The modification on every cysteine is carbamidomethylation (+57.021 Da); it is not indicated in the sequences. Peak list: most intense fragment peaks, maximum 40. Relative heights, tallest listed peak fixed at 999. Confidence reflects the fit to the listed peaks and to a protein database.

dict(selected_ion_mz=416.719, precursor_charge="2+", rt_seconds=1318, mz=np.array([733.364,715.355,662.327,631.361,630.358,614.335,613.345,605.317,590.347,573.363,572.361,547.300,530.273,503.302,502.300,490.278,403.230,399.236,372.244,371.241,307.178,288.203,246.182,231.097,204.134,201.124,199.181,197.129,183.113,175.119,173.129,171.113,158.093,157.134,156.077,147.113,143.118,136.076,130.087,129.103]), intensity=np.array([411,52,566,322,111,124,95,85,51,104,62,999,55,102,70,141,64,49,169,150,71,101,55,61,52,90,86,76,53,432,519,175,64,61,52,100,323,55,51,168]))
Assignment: VADGPAFR
Confidence: 0.99
PTMs: none; Theoretical neutral mass: 831.4239 Da; Bonds covered: 5 of 7; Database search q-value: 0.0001
Assigned peaks:
y1 175.119
y4 490.278
y5 547.300
y6 662.327
y7 733.364
b2 171.113
y1-NH3 158.093
y5-NH3 530.273
y7-H2O 715.355
a2 143.118

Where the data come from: This sample is of Moorella thermoacetica ATCC 39073 origin. Sample conditions: strain: ATCC 39073. Proteins were subjected to digestion with trypsin. MS/MS on Orbitrap Fusion Lumos, fragmentation by HCD.